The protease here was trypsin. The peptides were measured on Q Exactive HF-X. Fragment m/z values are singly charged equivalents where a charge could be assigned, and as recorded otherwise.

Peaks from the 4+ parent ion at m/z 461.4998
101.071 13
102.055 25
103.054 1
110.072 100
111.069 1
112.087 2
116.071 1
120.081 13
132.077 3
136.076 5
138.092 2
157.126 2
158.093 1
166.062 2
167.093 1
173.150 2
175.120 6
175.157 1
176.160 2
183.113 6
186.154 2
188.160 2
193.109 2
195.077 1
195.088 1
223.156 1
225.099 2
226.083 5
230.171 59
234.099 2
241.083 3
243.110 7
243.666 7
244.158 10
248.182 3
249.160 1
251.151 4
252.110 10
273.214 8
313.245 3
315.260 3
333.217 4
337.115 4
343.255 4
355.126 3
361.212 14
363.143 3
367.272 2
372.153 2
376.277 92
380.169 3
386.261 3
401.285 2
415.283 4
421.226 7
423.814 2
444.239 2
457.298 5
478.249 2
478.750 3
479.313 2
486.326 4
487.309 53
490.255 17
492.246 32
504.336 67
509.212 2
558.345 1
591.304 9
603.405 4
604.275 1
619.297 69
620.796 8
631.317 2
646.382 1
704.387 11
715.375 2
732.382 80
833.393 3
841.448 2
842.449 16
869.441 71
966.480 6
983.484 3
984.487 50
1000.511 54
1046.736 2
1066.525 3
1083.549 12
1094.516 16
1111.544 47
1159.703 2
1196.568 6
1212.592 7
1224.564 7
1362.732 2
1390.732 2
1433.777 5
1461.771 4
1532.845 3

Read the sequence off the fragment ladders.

The precursor has m/z 461.4998 and charge 4+, which gives a neutral mass of 1841.970 Da.

y ladder, read from the C-terminal end, beginning with water plus a proton (19.018):
y1 376.277: +357.259 = K(+229.16)
y2 504.336: +128.059 = Q
y3 603.405: +99.069 = V
Last y ion to MH+: 1239.57 = unidentified residues

The b series is read from the N-terminus and starts from a proton (1.007):
b1 361.212: +360.205 = M with the terminal +229.16
b2 490.255: +129.043 = E
b3 619.297: +129.042 = E
b4 732.382: +113.085 = L/I
b5 869.441: +137.059 = H
b6 983.484: +114.043 = N
b7 1111.544: +128.060 = Q

Between the cleavages of b 1111.544 and y 603.405, by the precursor mass: 129.04 = E

The matching sequence is [+229.1629]-MEELHNQEVQK[+229.1629], which has a calculated mass of 1841.971 Da. Note that the steps do not separate L from I.

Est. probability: 99%
Marked peaks: y1 (376.28), y2 (504.34), y3 (603.41), b1 (361.21), b2 (490.26), b3 (619.30), b4 (732.38), b5 (869.44), b6 (983.48), b6(2+) (492.25), b7 (1111.54), b8(2+) (620.80), y2-H2O (486.33), y2-NH3 (487.31), y2-NH3(2+) (244.16), b7-NH3 (1094.52), a1 (333.22), a3 (591.30), a4 (704.39), a5 (841.45), a7 (1083.55), internal LH-CO (223.16), internal NQ (243.11), internal LH (251.15), internal HN (252.11), internal NQE (372.15), internal HNQ (380.17), internal HNQE (509.21), immonium Q (101.07), immonium E (102.06), immonium H (110.07), cleaved tag (230.17)